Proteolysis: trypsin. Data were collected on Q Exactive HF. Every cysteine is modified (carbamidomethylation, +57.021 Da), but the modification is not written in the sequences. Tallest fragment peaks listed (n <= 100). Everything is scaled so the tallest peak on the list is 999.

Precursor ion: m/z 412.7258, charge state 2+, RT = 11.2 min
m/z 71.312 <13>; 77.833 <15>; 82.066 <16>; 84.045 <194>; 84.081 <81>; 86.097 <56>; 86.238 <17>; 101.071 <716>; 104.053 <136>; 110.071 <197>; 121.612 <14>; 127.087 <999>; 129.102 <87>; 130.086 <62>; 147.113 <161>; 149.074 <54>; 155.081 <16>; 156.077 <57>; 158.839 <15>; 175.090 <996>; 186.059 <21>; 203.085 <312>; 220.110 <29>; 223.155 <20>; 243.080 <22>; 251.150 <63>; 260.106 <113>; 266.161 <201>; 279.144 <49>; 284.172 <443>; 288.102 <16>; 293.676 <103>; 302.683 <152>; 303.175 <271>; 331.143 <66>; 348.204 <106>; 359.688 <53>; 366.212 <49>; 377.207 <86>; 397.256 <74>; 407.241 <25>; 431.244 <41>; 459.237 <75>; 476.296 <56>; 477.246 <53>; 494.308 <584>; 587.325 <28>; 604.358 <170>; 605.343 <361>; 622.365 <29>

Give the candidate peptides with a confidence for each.
AMQPIHK
Match probability: 99%

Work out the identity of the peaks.
175.09 -> a2 | 101.07 -> imm. Q | 494.31 -> y4 | 284.17 -> y2 | 605.34 -> y5-NH3 | 203.09 -> b2 | 303.18 -> y5-NH3++ | 266.16 -> y2-H2O | 110.07 -> imm. H | 84.05 -> imm. Q-NH3 | 147.11 -> y1 | 104.05 -> imm. M | 260.11 -> MQ internal | 348.20 -> PIH internal | 129.10 -> y1-H2O | 377.21 -> y6++ | 84.08 -> imm. K-NH3 | 397.26 -> y3 | 331.14 -> b3 | 251.15 -> IH internal | 130.09 -> y1-NH3 | 86.10 -> imm. L/I | 476.30 -> y4-H2O | 622.37 -> y5 | 223.16 -> IH-CO internal

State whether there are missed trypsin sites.
Zero missed sites.

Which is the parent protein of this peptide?
Apolipophorins (100120378, A0A7M7G5E8), residues 299 to 305.

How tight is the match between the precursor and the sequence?
Computed m/z 412.7260, giving -0.5 ppm error.